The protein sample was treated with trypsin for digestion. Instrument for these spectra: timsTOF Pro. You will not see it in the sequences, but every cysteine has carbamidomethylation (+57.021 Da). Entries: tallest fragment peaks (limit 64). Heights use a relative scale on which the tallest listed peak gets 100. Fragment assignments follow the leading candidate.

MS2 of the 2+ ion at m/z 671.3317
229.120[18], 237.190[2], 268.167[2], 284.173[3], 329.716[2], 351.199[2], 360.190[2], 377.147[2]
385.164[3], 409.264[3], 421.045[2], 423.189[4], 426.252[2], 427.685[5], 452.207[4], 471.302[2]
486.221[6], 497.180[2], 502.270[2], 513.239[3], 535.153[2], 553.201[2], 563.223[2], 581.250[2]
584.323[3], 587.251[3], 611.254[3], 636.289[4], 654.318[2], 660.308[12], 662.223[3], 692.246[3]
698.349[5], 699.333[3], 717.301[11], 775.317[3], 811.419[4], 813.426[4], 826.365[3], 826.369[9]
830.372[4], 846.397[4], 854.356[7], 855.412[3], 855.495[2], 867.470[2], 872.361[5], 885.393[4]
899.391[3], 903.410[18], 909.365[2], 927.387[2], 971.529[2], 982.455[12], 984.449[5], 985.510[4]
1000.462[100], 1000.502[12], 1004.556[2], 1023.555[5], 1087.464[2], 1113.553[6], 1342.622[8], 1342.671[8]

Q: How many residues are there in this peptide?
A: Length: 11 residues.

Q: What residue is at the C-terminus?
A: K = lysine.

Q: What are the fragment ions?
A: 284.17 (y(2) +HK), 513.24 (y(4) +ND), 660.31 (y(5) +F), 846.40 (y(6) +W), 903.41 (y(7) +G), 452.21 (y(7)^2+), 1000.46 (y(8) +P), 1113.55 (y(9) +I), 229.12 (b(2) +VE), 885.39 (y(7)-H2O), 982.46 (y(8)-H2O), 811.42 (b(7)-H2O), 268.17 (int(IPG)), 377.15 (int(FND)), 563.22 (int(WFND)), 717.30 (int(PGWFND))

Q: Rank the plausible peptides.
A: VEIPGWFNDHK 99%

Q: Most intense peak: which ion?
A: Ion y(8) is the peak at m/z 1000.462: the last 8 residues (PGWFNDHK), charge 1+.

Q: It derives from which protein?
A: Ig-like domain-containing protein (A0A8C9XT36, Sander lucioperca), residues 105 to 115.

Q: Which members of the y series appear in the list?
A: y2, y4, y5, y6, y7, y8 and y9.

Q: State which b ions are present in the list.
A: b2.